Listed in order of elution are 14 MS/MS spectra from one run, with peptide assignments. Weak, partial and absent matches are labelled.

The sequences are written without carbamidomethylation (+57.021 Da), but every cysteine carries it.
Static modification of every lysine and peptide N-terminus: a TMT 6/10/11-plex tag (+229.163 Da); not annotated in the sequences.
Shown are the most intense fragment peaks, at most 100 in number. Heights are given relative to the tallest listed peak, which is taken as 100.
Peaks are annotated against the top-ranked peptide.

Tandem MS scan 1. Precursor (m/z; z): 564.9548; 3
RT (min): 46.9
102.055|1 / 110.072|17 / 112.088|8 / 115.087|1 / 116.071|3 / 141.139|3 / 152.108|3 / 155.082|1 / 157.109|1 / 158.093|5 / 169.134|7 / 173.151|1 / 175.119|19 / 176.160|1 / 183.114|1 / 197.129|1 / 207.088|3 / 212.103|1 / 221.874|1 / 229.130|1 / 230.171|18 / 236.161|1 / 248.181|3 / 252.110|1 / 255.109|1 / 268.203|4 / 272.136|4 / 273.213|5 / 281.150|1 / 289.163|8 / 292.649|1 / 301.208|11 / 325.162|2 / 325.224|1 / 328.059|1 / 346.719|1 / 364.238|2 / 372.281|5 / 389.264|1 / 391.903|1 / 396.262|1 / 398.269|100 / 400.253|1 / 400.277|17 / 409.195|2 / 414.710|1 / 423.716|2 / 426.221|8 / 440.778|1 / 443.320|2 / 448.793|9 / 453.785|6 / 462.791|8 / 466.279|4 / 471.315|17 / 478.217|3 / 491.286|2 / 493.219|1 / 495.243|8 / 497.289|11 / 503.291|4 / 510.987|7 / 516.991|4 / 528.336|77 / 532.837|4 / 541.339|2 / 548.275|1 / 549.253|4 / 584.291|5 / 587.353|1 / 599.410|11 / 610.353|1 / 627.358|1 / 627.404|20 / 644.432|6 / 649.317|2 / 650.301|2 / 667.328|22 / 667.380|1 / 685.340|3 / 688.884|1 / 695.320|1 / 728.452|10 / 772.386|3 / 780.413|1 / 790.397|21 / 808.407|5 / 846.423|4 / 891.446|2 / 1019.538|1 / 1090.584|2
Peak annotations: y1 175.12; tag ion 230.17; immonium H 110.07; y3 426.22; y4-H2O 495.24; immonium R-NH3 112.09; y2 289.16; y1-NH3 158.09; y2-NH3 272.14; b7-H3PO4^2+ 491.29; y3-NH3 409.20; y1-H2O 157.11; immonium E 102.06
Match: EIQGS(+79.97)RVTSHNR
Confidence: speculative
Could also be: VAAGSGHRAT(+79.97)MAVR [speculative]; VAAGS(+79.97)GHRATMAVR [speculative]

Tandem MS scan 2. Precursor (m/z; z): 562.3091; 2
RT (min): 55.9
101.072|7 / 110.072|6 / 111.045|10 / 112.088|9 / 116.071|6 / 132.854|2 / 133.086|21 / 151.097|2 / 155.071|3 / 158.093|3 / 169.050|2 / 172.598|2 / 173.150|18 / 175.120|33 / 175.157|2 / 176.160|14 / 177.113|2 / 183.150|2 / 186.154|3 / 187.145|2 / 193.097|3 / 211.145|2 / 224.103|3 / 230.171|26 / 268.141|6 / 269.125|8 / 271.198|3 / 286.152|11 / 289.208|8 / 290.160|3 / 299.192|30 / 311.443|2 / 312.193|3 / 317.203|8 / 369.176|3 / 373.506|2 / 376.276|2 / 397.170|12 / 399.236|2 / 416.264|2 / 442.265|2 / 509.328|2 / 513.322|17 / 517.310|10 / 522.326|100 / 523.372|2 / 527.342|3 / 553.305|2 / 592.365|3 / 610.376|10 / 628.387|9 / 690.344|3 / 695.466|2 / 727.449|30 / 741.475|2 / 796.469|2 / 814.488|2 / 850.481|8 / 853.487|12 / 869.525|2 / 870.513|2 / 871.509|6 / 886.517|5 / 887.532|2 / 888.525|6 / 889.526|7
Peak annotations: y1 175.12; y6 727.45; tag ion 230.17; prec-H3PO4^2+ 513.32; b1 397.17; y2-NH3 286.15; b4-H3PO4 610.38; y4 517.31; immonium R-NH3 112.09; immonium Q 101.07; a1 369.18; internal PIT 312.19; b4-H2O 690.34; y1-NH3 158.09; y3-NH3 399.24; prec-H2O^2+ 553.31; y3 416.26; b3-H3PO4 509.33
Match: S(+79.97)PITIQR
Confidence: fair

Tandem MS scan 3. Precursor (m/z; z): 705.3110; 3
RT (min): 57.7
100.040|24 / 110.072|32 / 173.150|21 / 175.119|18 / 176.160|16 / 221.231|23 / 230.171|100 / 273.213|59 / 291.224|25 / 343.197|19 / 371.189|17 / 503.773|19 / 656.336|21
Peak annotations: -
Match: no confident match

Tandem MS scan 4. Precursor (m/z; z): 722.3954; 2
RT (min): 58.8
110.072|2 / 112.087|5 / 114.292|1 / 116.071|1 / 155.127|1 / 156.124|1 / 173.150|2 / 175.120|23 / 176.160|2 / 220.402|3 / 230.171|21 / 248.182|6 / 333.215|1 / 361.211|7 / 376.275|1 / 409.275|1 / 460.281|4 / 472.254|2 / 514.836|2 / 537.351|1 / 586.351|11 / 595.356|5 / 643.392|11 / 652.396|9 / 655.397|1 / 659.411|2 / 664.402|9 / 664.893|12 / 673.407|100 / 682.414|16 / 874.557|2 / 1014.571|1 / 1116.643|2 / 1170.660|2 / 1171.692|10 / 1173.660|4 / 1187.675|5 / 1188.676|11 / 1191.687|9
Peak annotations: prec-H3PO4^2+ 673.41; y1 175.12; tag ion 230.17; b7-H3PO4^2+ 586.35; b7-H3PO4 1171.69; b1 361.21; immonium R-NH3 112.09; b2 460.28; b4 874.56; y4-H3PO4 472.25; a1 333.22
Match: MVKGS(+79.97)IDR
Confidence: fair

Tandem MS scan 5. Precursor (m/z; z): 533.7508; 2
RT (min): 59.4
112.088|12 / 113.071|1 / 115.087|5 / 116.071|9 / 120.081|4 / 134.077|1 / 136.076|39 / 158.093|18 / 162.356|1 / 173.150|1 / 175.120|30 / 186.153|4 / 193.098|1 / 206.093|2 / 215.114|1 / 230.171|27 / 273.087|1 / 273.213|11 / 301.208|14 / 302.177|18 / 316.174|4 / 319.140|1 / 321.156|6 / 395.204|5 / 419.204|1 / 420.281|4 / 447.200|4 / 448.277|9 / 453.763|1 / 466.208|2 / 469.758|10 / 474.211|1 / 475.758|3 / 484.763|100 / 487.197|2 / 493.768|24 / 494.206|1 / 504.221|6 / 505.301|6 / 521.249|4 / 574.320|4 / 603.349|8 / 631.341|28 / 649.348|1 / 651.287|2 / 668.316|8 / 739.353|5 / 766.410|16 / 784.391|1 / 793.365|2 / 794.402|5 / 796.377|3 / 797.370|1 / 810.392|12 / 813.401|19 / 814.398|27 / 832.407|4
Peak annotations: prec-H3PO4^2+ 484.76; immonium Y 136.08; y1 175.12; b5-H3PO4 631.34; tag ion 230.17; y1-NH3 158.09; b1 301.21; immonium R-NH3 112.09; a1 273.21; b2 448.28; y6-H3PO4 668.32; y2-NH3 321.16; b3 505.30; y3 395.20; b6-H3PO4 794.40; immonium F 120.08; a2 420.28; y5-H3PO4 521.25; b4-H3PO4 574.32
Match: AFGS(+79.97)GYR
Confidence: tentative

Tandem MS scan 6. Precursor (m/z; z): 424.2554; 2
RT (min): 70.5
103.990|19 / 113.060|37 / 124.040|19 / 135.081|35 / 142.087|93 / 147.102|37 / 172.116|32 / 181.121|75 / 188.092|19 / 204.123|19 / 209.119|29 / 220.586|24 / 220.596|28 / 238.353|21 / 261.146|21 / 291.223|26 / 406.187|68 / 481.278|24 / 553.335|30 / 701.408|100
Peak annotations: -
Match: no peptide assigned

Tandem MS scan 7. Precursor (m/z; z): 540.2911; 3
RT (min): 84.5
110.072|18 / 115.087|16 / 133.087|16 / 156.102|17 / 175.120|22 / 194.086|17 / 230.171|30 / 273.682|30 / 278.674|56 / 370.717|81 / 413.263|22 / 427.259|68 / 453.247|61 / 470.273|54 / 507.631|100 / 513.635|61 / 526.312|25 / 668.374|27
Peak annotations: -
Match: unidentified

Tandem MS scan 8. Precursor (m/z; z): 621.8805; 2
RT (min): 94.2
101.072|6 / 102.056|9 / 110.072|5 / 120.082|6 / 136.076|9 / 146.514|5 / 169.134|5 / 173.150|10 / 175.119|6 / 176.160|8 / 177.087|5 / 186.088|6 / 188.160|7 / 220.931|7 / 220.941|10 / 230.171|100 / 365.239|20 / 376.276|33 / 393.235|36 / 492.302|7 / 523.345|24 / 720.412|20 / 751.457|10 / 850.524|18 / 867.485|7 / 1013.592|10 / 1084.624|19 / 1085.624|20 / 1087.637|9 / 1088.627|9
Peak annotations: tag ion 230.17; b1 393.24; a1 365.24; y7 850.52; y6 751.46; immonium Y 136.08; b2 492.30; y1 175.12; immonium Q 101.07; immonium H 110.07
Match: YVLVVHQR
Confidence: tentative

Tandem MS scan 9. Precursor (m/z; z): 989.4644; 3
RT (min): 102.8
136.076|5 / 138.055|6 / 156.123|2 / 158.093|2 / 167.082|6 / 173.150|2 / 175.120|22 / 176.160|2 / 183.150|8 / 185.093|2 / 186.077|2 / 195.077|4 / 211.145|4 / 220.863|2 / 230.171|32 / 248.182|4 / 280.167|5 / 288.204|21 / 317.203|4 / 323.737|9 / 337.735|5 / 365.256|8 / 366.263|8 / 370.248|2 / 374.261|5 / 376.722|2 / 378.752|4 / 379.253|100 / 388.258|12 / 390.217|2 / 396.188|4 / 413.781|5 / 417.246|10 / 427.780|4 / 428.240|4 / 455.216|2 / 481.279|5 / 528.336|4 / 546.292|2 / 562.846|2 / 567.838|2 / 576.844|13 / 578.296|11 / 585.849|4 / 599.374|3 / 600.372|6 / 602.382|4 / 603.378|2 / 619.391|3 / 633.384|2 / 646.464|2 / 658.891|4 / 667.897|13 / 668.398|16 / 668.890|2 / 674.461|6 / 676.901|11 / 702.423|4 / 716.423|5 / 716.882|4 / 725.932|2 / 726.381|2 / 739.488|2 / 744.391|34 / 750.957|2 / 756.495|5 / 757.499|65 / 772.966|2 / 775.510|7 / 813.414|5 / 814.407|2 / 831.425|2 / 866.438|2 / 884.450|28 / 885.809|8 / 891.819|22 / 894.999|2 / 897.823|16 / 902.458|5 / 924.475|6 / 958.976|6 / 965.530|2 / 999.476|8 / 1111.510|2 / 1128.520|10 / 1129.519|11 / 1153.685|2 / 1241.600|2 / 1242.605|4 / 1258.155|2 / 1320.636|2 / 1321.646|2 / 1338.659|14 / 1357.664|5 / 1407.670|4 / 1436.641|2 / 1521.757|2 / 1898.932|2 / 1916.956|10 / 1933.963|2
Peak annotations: -
Match: no reliable match

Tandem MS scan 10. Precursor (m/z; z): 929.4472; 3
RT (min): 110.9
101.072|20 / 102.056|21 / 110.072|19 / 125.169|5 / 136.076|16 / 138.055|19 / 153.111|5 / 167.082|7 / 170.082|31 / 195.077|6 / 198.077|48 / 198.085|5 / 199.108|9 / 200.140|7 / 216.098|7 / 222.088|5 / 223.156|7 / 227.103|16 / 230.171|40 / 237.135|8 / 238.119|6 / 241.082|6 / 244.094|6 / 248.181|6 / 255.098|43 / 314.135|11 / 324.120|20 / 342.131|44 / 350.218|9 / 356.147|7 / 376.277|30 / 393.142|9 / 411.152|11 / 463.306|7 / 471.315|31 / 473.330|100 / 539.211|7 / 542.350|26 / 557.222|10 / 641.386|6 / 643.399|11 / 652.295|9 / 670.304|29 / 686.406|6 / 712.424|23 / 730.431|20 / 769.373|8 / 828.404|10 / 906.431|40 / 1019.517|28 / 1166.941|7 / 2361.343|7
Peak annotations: -
Match: unassigned

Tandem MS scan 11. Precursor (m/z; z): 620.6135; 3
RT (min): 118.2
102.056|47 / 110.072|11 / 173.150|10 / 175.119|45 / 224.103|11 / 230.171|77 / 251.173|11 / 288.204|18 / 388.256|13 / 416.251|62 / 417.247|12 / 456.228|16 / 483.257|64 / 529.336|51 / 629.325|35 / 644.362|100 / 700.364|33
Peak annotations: -
Match: not identified

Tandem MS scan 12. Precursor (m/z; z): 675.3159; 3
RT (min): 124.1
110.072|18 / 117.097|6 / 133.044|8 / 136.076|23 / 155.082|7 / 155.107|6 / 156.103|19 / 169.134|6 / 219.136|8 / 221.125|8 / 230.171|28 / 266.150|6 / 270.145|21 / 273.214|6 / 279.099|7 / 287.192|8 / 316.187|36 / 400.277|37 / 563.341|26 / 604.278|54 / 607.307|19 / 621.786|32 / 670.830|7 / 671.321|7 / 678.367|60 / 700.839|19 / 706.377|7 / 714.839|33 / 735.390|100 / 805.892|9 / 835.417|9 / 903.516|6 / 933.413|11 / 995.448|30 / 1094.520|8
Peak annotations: -
Match: not identified

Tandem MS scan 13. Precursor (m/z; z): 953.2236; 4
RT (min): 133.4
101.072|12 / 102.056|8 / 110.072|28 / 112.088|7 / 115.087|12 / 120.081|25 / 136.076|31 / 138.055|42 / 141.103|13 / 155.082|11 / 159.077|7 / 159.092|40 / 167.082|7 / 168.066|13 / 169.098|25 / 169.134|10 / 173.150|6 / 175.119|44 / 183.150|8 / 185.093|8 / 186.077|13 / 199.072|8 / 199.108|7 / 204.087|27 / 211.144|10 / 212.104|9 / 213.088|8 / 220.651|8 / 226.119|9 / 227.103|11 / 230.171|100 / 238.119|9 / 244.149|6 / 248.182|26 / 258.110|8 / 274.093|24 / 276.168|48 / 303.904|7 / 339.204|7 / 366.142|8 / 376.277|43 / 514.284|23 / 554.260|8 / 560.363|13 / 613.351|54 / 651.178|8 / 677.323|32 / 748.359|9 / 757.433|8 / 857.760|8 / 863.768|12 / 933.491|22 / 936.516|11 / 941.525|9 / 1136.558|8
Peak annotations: -
Match: unassigned

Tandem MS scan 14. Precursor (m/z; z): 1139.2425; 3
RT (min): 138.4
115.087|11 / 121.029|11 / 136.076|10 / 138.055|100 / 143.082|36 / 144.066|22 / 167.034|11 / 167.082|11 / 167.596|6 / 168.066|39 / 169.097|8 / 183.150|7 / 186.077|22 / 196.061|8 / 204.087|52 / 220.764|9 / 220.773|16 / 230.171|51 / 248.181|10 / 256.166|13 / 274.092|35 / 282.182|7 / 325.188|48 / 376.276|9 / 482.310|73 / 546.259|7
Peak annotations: -
Match: unidentified

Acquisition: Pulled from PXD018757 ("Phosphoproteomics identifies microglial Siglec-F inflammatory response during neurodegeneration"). In terms of species, the sample is from Mus musculus. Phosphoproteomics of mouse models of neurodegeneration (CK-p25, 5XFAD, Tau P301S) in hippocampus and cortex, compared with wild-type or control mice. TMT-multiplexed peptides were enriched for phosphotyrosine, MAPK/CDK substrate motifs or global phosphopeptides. Sample details: method: TMT labelled, phosphopeptide enrichment, LC-MS/MS. Protease: trypsin. For these spectra the fragmentation method was HCD.